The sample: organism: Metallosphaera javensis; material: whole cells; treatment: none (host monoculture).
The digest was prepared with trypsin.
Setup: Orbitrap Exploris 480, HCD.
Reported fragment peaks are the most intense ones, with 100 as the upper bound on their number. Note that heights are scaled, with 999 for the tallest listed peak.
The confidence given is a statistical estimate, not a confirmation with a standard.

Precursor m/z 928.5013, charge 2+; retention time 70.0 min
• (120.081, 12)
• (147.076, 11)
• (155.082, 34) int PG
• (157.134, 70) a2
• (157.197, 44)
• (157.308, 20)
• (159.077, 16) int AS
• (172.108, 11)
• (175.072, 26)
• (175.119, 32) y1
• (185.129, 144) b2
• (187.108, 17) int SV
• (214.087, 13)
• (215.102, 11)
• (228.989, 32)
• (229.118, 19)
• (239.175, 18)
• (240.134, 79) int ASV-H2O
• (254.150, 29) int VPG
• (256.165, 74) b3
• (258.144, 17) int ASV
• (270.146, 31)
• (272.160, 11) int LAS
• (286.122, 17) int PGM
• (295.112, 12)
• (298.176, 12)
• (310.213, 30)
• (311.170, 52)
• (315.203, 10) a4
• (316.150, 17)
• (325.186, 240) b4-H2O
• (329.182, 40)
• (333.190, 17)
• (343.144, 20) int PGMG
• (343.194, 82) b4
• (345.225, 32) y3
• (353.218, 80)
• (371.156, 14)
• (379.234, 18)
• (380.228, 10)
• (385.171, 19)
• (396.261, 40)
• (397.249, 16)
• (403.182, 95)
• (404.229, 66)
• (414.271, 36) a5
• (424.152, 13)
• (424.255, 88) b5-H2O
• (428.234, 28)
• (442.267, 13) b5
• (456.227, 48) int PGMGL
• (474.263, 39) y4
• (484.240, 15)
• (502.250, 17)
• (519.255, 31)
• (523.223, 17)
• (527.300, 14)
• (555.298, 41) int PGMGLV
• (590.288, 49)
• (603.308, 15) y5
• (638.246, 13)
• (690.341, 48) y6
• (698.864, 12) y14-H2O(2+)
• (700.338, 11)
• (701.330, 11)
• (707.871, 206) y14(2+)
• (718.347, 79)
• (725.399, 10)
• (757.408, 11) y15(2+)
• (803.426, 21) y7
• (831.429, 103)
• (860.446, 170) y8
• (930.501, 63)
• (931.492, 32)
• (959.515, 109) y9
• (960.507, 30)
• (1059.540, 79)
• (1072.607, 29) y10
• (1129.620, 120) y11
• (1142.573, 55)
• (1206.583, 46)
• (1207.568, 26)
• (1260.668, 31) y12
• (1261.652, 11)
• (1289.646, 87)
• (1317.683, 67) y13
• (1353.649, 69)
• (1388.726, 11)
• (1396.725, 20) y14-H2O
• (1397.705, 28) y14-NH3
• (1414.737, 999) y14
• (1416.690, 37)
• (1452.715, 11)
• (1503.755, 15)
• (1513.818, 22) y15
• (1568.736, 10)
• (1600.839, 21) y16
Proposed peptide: ALASVPGMGLVGLSEEGIR 99%
Modifications: none | Elemental formula: C80H138N22O26S | Explained intensity: 64% | Bonds covered: 16 of 18 | Precursor neutral mass: 1854.988 Da | Order not fixed by the main ion series: A1-L2, G17-I18
Probably co-isolated: SSIDVFM[Oxidation]EVIQADAGTR, charge 2, m/z 927.95; its peaks: 175.07: b2, 333.19: y3, 403.18: b4, 502.25: b5, 519.26: y5, 590.29: y6, 718.35: y7, 831.43: y8, 930.50: y9, 1059.54: y10, 1206.58: y11, 1353.65: y12, 1452.72: y13